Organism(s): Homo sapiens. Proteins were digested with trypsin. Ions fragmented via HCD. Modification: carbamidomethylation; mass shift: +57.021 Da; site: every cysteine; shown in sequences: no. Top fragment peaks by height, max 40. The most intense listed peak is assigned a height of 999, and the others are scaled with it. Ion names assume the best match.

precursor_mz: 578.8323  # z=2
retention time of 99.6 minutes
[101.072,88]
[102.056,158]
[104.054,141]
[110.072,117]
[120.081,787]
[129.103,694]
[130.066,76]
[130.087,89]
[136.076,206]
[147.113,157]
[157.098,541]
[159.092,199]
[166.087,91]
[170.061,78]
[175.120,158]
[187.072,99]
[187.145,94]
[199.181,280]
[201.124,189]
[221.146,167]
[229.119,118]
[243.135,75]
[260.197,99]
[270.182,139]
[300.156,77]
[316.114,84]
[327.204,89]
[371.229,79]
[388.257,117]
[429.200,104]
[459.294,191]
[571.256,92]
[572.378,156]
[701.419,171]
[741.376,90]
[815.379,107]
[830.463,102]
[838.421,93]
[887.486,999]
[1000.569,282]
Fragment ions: y1 +K = 147.113; y2 +L = 260.197; y3 +Q = 388.257; y4 +A = 459.294; y5 +L = 572.378; y6 +E = 701.419; y7 +E = 830.463; y8 +G = 887.486; y9 +I = 1000.569; b1 +[Carbamyl]-L = 157.098; b2 +I = 270.182; b3 +G = 327.204; y1-NH3 = 130.087; y3-NH3 = 371.229; a1 = 129.103; GE internal = 187.072; EL internal = 243.135; IGE internal = 300.156; GEE internal = 316.114; IGEE internal = 429.200; Q immonium = 101.072; E immonium = 102.056
Possible sequences: {"[Carbamyl]-LIGEELAQLK": "almost certain"}
Formula: C51H89N13O17; Error: +0.1 ppm; Intensity explained: 60%; Bond coverage: 9 of 9; Protein's organism: Homo sapiens; Measured neutral mass: 1155.650 Da